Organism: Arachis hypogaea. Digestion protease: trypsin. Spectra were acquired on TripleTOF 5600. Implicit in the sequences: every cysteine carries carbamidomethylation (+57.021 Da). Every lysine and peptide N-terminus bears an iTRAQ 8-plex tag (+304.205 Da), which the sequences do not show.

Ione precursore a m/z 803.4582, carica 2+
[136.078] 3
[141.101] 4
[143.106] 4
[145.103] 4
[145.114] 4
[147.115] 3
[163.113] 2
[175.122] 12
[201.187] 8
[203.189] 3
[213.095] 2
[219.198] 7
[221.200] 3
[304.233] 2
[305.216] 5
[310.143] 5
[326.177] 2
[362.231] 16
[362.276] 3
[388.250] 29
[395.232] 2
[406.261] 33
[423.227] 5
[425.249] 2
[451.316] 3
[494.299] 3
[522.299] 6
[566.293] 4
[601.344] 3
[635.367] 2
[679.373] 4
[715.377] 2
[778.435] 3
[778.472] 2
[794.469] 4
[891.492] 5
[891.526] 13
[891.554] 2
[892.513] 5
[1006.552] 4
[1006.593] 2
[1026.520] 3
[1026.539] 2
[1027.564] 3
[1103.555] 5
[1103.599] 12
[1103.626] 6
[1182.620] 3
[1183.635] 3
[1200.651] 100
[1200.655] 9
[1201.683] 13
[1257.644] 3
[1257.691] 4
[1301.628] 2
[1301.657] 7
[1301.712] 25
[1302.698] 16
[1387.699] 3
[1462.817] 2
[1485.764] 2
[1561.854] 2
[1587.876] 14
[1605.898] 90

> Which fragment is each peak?
175.122 y1 +R | 566.293 y4 +YLD | 679.373 y5 +L | 778.435 y6 +V | 891.526 y7 +I | 1006.552 y8 +D | 1103.599 y9 +P | 1200.655 y10 +P | 406.261 b1 +T | 1183.635 y10-NH3 | 794.469 parent-H2O^2 | 1605.898 parent | 136.078 immonium Y

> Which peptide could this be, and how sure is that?
TPPDIVLYLDR
P(correct): 99%
Next best: nothing close

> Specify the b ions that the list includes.
b1.

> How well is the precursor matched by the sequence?
Taking 803.4613 as the calculated m/z, the error equals -3.9 ppm.

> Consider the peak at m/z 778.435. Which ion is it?
m/z 778.435 represents y6, namely the last 6 residues (VLYLDR), charge 1+.

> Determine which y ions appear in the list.
y1, y4, y5, y6, y7, y8, y9 and y10.